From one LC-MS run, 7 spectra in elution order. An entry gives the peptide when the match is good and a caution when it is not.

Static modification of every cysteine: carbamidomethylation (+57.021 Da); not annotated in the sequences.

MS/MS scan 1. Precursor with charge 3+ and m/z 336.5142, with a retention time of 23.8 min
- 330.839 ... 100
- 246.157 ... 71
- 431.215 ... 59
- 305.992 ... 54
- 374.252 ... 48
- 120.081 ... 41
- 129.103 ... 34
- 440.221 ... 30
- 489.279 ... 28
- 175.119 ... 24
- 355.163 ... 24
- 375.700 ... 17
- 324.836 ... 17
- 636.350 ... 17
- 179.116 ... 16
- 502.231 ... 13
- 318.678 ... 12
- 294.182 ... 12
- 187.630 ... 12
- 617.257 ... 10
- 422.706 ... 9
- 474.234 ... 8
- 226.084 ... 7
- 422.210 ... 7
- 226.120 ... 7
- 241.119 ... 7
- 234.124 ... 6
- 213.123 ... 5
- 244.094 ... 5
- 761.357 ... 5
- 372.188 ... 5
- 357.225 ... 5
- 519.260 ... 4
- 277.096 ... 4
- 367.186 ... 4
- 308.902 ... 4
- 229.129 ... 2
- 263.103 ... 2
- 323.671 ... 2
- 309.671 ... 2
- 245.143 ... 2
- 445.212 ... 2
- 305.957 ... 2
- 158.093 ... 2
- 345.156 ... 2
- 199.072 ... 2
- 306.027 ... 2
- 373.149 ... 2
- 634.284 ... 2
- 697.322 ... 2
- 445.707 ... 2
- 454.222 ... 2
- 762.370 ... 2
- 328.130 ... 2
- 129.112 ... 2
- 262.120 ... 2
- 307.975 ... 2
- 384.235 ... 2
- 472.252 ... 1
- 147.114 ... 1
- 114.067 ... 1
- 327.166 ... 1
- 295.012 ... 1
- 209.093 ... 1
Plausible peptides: {"KENFDKAR": "99%"}
Matched peaks: Imm-F = 120.08, y1-NH3 = 158.09, y1 = 175.12, y3-NH3++ = 179.12, y3++ = 187.63, int(EN-H2O) = 226.08, y2-NH3 = 229.13, int(NF-CO) = 234.12, b2-NH3 = 241.12, int(EN) = 244.09, y4++ = 245.14, y2 = 246.16, int(NF) = 262.12, int(FD) = 263.10, y5-H2O++ = 309.67, y5++ = 318.68, p-NH3+++ = 330.84, b3-NH3 = 355.16, y3-NH3 = 357.23, y6-NH3++ = 367.19, b3 = 372.19, y3 = 374.25, y6++ = 375.70, y7-H2O++ = 431.22, y7++ = 440.22, y4-NH3 = 472.25, y4 = 489.28, b4-NH3 = 502.23, b4 = 519.26, b5-NH3 = 617.26, b5 = 634.28, y5 = 636.35

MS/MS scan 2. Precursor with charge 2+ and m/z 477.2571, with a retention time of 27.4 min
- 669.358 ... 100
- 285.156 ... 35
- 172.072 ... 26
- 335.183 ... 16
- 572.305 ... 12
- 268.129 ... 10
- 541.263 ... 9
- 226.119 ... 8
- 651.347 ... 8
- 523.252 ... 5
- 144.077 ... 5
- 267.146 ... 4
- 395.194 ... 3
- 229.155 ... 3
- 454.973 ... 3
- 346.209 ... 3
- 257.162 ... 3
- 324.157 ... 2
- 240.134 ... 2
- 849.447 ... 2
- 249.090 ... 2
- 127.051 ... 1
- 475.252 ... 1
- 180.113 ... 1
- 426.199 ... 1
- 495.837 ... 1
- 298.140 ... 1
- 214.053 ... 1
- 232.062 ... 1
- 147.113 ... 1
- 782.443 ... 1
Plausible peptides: {"NGLPPEAQK": "99%"}
Matched peaks: a2 = 144.08, y1 = 147.11, b2 = 172.07, a3 = 257.16, b3-H2O = 267.15, b3-NH3 = 268.13, b3 = 285.16, int(PEA) = 298.14, int(PPE) = 324.16, y6++ = 335.18, y3 = 346.21, int(PPEA) = 395.19, int(PEAQ) = 426.20, y4 = 475.25, int(PPEAQ) = 523.25, y5 = 572.31, y6-H2O = 651.35, y6 = 669.36, y7 = 782.44

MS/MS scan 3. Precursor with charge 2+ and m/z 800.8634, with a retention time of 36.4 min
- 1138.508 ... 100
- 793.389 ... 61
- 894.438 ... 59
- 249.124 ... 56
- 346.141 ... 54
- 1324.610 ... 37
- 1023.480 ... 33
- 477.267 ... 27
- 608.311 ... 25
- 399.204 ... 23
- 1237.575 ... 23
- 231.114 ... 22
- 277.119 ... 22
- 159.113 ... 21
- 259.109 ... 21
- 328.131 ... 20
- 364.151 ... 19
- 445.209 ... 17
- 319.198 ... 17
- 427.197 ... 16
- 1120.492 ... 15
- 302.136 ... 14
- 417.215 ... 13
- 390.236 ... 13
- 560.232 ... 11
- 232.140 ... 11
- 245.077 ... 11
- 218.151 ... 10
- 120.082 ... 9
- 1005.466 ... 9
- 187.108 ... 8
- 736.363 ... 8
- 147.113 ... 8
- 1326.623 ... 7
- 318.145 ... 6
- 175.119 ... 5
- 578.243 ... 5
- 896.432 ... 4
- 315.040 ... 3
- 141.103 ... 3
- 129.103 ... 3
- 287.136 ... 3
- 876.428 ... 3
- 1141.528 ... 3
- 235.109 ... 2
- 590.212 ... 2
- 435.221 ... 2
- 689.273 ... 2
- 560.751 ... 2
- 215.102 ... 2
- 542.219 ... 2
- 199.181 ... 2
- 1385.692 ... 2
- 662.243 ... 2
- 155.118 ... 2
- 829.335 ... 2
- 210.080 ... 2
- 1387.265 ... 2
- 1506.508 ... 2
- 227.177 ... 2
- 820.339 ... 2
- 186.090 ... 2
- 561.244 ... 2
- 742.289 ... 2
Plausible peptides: {"EFSVDETGQMSATAK": "99%"}
Matched peaks: Imm-F = 120.08, y1-H2O = 129.10, y1 = 147.11, int(SV-CO) = 159.11, int(SV) = 187.11, int(VD) = 215.10, y2 = 218.15, int(FS) = 235.11, int(DE) = 245.08, a2 = 249.12, b2-H2O = 259.11, b2 = 277.12, int(TGQ) = 287.14, int(SVD) = 302.14, y3 = 319.20, b3-H2O = 346.14, b3 = 364.15, y4 = 390.24, b4-H2O = 445.21, y5 = 477.27, b5-H2O = 560.23, y11-H2O++ = 560.75, y11-NH3++ = 561.24, b5 = 578.24, y6 = 608.31, b6-H2O = 689.27, y7 = 736.36, y8 = 793.39, y9-H2O = 876.43, y9 = 894.44, y10-H2O = 1005.47, y10 = 1023.48, y11-H2O = 1120.49, y11 = 1138.51, y12 = 1237.58, y13 = 1324.61

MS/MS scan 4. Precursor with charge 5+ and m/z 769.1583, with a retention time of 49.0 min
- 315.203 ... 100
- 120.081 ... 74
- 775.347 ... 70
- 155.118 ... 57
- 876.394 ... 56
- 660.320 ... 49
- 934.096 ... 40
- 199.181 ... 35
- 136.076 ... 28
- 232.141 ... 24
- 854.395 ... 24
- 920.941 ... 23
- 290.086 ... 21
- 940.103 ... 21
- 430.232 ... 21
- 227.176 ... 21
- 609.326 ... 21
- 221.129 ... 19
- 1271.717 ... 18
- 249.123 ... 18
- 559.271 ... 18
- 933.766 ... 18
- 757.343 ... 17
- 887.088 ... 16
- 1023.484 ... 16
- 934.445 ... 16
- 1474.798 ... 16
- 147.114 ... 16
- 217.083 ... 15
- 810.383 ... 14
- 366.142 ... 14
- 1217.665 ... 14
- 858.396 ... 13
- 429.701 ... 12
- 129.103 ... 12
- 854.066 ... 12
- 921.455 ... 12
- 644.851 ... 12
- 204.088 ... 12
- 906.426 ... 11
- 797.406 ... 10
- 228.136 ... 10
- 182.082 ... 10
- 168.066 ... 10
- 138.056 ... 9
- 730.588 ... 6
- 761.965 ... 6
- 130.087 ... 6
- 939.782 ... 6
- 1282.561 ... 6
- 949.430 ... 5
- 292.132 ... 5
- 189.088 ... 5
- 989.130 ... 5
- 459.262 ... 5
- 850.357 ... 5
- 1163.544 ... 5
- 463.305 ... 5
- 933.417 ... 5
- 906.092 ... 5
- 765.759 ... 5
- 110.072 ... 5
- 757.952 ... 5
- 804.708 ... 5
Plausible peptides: {"[Carbamyl]-QMSATAKGRVRLLNNWDVCADMVGTFTDTEDPAK selected as M+1": "25%", "[Carbamyl]-QMSATAKGRVRLLN[Deamidated]NWDVCADMVGTFTDTEDPAK": "25%", "[Carbamyl]-QMSATAKGRVRLLNN[Deamidated]WDVCADMVGTFTDTEDPAK": "25%", "[Carbamyl]-Q[Deamidated]MSATAKGRVRLLNNWDVCADMVGTFTDTEDPAK": "15%"}
Matched peaks for the first candidate: Imm-F = 120.08, y1-H2O = 129.10, y1-NH3 = 130.09, y1 = 147.11, int(TD-CO) = 189.09, int(LL-CO) = 199.18, int(TD) = 217.08, int(TF-CO) = 221.13, int(LL) = 227.18, int(LN) = 228.14, int(TF) = 249.12, y3 = 315.20, y8-H2O++ = 429.70, y4 = 430.23, y5 = 559.27, y6 = 660.32, y7-H2O = 757.34, y7 = 775.35, b22+++ = 854.40, y8-H2O = 858.40, y8 = 876.39, b24+++ = 906.43, b26+++ = 989.13, y11-H2O = 1163.54

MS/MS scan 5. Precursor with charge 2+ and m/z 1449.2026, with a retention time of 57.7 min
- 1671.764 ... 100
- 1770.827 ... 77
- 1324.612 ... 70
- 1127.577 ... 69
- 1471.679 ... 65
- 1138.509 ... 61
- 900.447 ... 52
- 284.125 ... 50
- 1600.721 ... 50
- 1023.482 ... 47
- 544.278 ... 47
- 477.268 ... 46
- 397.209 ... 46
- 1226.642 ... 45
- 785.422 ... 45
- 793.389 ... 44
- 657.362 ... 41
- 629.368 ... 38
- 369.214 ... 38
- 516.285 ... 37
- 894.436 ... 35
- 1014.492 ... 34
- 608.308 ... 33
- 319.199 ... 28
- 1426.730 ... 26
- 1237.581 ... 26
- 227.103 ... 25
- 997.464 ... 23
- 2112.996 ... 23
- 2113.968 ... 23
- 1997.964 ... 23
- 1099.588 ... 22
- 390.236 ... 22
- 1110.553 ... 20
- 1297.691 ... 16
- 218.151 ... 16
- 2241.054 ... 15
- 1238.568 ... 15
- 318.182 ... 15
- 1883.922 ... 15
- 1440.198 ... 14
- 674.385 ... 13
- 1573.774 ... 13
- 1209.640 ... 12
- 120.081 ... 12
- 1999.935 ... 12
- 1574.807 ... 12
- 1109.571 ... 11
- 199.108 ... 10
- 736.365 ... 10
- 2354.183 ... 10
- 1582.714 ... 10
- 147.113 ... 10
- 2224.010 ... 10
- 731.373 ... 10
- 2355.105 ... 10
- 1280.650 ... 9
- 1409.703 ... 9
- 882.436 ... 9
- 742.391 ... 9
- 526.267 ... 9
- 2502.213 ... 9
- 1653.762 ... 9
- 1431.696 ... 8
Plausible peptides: {"PEGLFLQDNIVAEFSVDETGQMSATAK": "99%"}
Matched peaks: Imm-F = 120.08, y1 = 147.11, a2 = 199.11, y2 = 218.15, b2 = 227.10, b3 = 284.13, int(GLF) = 318.18, y3 = 319.20, a4 = 369.21, y4 = 390.24, b4 = 397.21, y5 = 477.27, a5 = 516.29, b5-H2O = 526.27, b5 = 544.28, y6 = 608.31, a6 = 629.37, b6 = 657.36, y7 = 736.37, b7 = 785.42, y8 = 793.39, b8-H2O = 882.44, y9 = 894.44, b8 = 900.45, b9-NH3 = 997.46, b9 = 1014.49, y10 = 1023.48, a10 = 1099.59, b10-H2O = 1109.57, b10-NH3 = 1110.55, b10 = 1127.58, y11 = 1138.51, b11 = 1226.64, y12 = 1237.58, b12-NH3 = 1280.65, b12 = 1297.69, y13 = 1324.61, b13-NH3 = 1409.70, b13 = 1426.73, p-H2O++ = 1440.20, y14 = 1471.68, y15-H2O = 1582.71, y15 = 1600.72, y16-H2O = 1653.76, y16 = 1671.76, y17 = 1770.83, y18 = 1883.92, y19 = 1997.96, y20 = 2113.00, y21-NH3 = 2224.01, y21 = 2241.05

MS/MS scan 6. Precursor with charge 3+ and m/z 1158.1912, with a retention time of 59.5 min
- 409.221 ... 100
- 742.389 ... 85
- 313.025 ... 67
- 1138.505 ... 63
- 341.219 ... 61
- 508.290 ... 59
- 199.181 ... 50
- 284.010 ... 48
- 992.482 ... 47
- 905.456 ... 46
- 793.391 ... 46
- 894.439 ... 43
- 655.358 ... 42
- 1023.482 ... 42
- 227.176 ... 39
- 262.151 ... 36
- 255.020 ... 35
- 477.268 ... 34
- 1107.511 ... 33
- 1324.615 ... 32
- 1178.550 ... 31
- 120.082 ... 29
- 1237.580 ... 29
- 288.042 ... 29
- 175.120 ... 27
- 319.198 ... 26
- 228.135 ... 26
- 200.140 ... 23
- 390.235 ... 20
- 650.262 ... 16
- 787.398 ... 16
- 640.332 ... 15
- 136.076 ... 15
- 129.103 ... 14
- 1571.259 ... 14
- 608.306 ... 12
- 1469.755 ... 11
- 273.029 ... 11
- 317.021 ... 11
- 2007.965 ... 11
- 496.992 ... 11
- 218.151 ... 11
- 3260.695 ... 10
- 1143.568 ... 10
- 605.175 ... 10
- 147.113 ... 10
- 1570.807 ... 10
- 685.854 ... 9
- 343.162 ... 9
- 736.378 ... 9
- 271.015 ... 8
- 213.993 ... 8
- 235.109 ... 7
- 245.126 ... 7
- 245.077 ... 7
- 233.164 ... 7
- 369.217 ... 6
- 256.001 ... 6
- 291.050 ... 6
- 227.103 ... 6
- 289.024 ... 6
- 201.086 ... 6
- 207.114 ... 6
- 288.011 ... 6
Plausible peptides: {"YDTYAVQYSCRLLN[Deamidated]LDGTCADSYSFVFSR": "55%", "YDTYAVQ[Deamidated]YSCRLLNLDGTCADSYSFVFSR": "30%"}
Matched peaks for the first candidate: Imm-F = 120.08, Imm-Y = 136.08, y1 = 175.12, y2-NH3 = 245.13, y2 = 262.15, y3 = 409.22, y4 = 508.29, y5 = 655.36, y6 = 742.39, y7 = 905.46, y8 = 992.48, y9 = 1107.51, y10 = 1178.55
Probably mixed in: MAKKDPEGLFLQDNIVAEFSVDETGQMSATAK [z=3] - y1 = 147.11, y2 = 218.15, y3 = 319.20, y4 = 390.24, y5 = 477.27, y6 = 608.31, y8 = 793.39, y9 = 894.44, y10 = 1023.48, y11 = 1138.51, y12 = 1237.58, y13 = 1324.62

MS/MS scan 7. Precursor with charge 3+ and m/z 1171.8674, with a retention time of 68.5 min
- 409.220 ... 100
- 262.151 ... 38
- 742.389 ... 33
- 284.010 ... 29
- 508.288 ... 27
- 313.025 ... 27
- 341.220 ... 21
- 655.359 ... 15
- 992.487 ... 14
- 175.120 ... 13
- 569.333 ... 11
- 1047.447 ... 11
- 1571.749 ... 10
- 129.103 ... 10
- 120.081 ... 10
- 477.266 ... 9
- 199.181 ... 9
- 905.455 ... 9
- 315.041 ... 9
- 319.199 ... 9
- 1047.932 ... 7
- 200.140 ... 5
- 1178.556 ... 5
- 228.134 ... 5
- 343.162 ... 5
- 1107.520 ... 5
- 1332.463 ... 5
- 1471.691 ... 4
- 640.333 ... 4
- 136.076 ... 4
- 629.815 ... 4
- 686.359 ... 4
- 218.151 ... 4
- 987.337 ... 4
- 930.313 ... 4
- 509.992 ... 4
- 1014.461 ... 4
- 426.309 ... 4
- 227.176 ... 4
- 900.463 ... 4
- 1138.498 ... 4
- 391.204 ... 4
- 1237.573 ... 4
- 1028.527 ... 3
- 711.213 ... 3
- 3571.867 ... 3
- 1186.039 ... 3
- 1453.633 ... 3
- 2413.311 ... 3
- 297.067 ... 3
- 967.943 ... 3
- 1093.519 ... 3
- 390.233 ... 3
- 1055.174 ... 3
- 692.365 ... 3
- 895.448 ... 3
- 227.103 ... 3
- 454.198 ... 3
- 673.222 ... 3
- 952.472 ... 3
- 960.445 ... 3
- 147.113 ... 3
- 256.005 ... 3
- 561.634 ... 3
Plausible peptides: {"[Acetyl]-YDTYAVQYSCRLLNLDGTCADSYSFVFSR": "90%"}
Matched peaks: Imm-F = 120.08, Imm-Y = 136.08, y1 = 175.12, int(LL-CO) = 199.18, int(VQ-CO) = 200.14, int(LL) = 227.18, int(VQ) = 228.13, y2 = 262.15, int(LLN) = 341.22, int(NLD) = 343.16, y3 = 409.22, y4 = 508.29, y5 = 655.36, y6 = 742.39, y7 = 905.46, y17-NH3++ = 967.94, y8 = 992.49, y9 = 1107.52, y10 = 1178.56

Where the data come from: The sample analysed here came from Homo sapiens. The spectra were recorded with HCD fragmentation.